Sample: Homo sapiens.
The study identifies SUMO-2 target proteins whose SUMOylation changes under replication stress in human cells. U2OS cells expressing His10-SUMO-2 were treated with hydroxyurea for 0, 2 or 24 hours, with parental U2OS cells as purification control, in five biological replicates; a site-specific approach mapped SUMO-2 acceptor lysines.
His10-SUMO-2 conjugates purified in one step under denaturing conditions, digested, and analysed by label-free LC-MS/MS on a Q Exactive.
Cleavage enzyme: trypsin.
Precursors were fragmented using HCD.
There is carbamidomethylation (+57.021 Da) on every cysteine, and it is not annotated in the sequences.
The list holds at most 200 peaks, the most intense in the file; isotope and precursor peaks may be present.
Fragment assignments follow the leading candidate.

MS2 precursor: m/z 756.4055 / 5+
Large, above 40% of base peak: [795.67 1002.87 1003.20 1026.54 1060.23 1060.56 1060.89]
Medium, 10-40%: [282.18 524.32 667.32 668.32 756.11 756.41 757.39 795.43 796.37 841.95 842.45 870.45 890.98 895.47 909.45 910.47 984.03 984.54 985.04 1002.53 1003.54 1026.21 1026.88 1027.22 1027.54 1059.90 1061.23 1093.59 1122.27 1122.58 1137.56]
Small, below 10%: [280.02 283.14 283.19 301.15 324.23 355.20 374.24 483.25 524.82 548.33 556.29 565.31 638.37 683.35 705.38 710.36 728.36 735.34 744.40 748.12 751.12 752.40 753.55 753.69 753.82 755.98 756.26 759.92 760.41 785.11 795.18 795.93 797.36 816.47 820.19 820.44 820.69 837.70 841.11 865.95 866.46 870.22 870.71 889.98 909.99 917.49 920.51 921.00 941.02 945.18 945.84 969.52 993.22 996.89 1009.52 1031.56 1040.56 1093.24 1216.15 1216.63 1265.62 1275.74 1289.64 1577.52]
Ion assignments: 374.24: y3 +NLK; 524.32: y9(2+); 1275.74: y11 +LD; 638.37: y11(2+); 759.92: y13(2+) +NE; 984.03: y17(2+); 945.18: y24(3+); 1002.53: y26(3+) +GD; 1026.21: y27(3+) +A; 1059.90: y28(3+) +T; 1031.56: y18-H2O(2+); 282.18: b3-H2O; 483.25: b5-H2O; 667.32: b13-NH3(2+); 283.14: internal SVN-H2O; 301.15: internal SVN; 283.19: b3-H2O iso1; 524.82: y9(2+) iso1; 984.54: y17(2+) iso1; 985.04: y17(2+) iso2; 1002.87: y26(3+) iso1; 1003.20: y26(3+) iso2; 1026.54: y27(3+) iso1; 1026.88: y27(3+) iso2; 1027.22: y27(3+) iso3; 1060.23: y28(3+) iso1; 1060.56: y28(3+) iso2
Match: LSVNSVTAGDYSRPLHISTFINELDSGFRLLNLK isolated at M+1
Certainty: 85%
Lower-ranked matches: none
PTMs: none
Elemental formula: C169H270N46O52
Monoisotopic mass: 3775.9897 Da
Cleavages seen: 9 of 33
Organism: Homo sapiens
Order taken from the database: L1-V6, G9-D10, Y11-I17, S18-I21, N22-E23, L24-D25, S26-L31, N32-K34